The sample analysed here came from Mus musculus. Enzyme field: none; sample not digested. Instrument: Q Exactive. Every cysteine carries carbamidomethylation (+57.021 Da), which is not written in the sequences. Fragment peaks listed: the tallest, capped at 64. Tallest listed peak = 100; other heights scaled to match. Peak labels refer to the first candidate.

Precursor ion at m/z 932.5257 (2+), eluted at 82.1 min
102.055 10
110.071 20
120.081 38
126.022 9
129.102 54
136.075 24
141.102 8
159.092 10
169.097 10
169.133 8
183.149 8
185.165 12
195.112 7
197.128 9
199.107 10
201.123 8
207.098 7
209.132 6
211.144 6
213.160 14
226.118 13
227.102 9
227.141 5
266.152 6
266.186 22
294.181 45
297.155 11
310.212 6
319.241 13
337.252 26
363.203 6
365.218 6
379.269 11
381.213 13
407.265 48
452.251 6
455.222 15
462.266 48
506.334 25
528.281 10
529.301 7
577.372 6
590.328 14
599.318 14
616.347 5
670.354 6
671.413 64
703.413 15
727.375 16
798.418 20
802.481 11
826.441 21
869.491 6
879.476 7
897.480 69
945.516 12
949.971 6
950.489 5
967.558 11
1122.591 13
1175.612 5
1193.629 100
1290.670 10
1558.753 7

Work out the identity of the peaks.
{"671.41": "y6", "967.56": "y9 +PQA", "169.10": "b2 +AP", "266.15": "b3 +P", "452.25": "b5 +SV", "599.32": "b6 +F", "670.35": "b7 +A", "798.42": "b8 +Q", "897.48": "b9 +V", "1122.59": "b11 +PQ", "1193.63": "b12 +A", "1290.67": "b13 +P", "879.48": "b9-H2O", "1175.61": "b12-H2O", "141.10": "a2", "869.49": "a9", "294.18": "internal-PPV", "297.16": "internal-PQA", "310.21": "internal-PVL", "365.22": "internal-APPV", "381.21": "internal-PPSV", "407.27": "internal-PPVL", "506.33": "internal-PPVLV", "528.28": "internal-PPSVF", "590.33": "internal-PQAPPV", "120.08": "imm(F)"}

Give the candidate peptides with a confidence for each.
APPSVFAQVPQAPPVLVF
Conf.: 0.98